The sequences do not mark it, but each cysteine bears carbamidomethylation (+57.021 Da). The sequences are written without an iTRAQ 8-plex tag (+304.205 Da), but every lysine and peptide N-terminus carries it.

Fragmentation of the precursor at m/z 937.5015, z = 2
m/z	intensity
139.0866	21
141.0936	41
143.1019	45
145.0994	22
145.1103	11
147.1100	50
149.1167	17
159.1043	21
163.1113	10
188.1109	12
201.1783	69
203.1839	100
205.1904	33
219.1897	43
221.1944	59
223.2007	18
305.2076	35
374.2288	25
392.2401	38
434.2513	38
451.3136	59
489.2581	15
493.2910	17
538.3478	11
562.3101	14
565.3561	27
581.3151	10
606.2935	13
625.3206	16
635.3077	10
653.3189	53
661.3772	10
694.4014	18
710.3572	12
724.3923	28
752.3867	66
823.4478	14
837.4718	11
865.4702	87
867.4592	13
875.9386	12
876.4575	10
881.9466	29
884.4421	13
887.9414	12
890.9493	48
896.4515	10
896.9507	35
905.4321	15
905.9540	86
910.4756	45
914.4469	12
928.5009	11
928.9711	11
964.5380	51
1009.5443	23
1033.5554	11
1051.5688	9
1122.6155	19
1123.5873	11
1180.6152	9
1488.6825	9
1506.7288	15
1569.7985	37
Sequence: STCVLVSEENK
Estimated probability: 99%
Modified residues: only the fixed ones
Calculated mass: 1873.0076 Da
Error: -10.2 ppm
Explained intensity: 35%
Bonds covered: 10 of 10
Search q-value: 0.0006
Cleavage: one end was not made by the enzyme
Order not shown by the fragments: none
Annotated peaks:
139.0866	21	unassigned
141.0936	41	unassigned
143.1019	45	unassigned
145.0994	22	unassigned
145.1103	11	unassigned
147.1100	50	unassigned
149.1167	17	unassigned
159.1043	21	unassigned
163.1113	10	unassigned
188.1109	12	unassigned
201.1783	69	unassigned
203.1839	100	unassigned
205.1904	33	unassigned
219.1897	43	unassigned
221.1944	59	unassigned
223.2007	18	unassigned
305.2076	35	unassigned
374.2288	25	unassigned
392.2401	38	b1
434.2513	38	unassigned
451.3136	59	y1
489.2581	15	unassigned
493.2910	17	b2
538.3478	11	unassigned
562.3101	14	unassigned
565.3561	27	y2
581.3151	10	unassigned
606.2935	13	unassigned
625.3206	16	a3
635.3077	10	b3-H2O
653.3189	53	b3
661.3772	10	unassigned
694.4014	18	y3
710.3572	12	unassigned
724.3923	28	a4
752.3867	66	b4
823.4478	14	y4
837.4718	11	a5
865.4702	87	b5
867.4592	13	unassigned
875.9386	12	unassigned
876.4575	10	unassigned
881.9466	29	unassigned
884.4421	13	unassigned
887.9414	12	unassigned
890.9493	48	unassigned
896.4515	10	unassigned
896.9507	35	unassigned
905.4321	15	unassigned
905.9540	86	unassigned
910.4756	45	y5
914.4469	12	unassigned
928.5009	11	p-H2O(2+)
928.9711	11	unassigned
964.5380	51	b6
1009.5443	23	y6
1033.5554	11	b7-H2O
1051.5688	9	b7
1122.6155	19	y7
1123.5873	11	unassigned
1180.6152	9	b8
1488.6825	9	unassigned
1506.7288	15	unassigned
1569.7985	37	unassigned

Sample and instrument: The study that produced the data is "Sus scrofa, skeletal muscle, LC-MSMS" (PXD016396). The sample was taken from Sus scrofa domesticus. The sample: run type: fraction series; strain: Duroc x Landrace x Large White crossbred; material: longissimus dorsi skeletal muscle; multiplexed diets: control (1.31% lysine), lysine deficiency (0.83% lysine), lysine rescue, pooled reference; fraction: 8. Protease: trypsin. Instrument: Orbitrap Fusion, HCD.